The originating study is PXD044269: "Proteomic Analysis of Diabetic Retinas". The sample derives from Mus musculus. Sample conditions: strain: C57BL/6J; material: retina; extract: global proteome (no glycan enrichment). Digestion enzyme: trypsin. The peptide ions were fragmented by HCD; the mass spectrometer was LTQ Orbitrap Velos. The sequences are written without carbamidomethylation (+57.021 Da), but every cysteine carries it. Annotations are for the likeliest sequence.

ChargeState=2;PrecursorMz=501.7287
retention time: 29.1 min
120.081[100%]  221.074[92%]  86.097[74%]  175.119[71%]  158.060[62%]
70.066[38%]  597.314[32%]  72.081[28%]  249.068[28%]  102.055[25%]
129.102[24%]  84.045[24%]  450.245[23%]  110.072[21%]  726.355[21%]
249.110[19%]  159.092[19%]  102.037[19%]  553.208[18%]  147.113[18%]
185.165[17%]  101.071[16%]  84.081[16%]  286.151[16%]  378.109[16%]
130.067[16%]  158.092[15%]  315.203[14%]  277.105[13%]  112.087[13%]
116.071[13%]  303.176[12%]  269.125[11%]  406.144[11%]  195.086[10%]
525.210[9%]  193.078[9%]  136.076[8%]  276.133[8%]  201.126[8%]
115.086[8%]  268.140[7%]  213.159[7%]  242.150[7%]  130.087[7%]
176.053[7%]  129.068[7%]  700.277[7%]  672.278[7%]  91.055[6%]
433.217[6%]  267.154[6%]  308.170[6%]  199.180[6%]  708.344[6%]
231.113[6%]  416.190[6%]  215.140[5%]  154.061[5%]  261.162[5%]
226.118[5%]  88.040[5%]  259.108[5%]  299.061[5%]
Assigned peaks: no ion series assigned
Sequence: no peptide assigned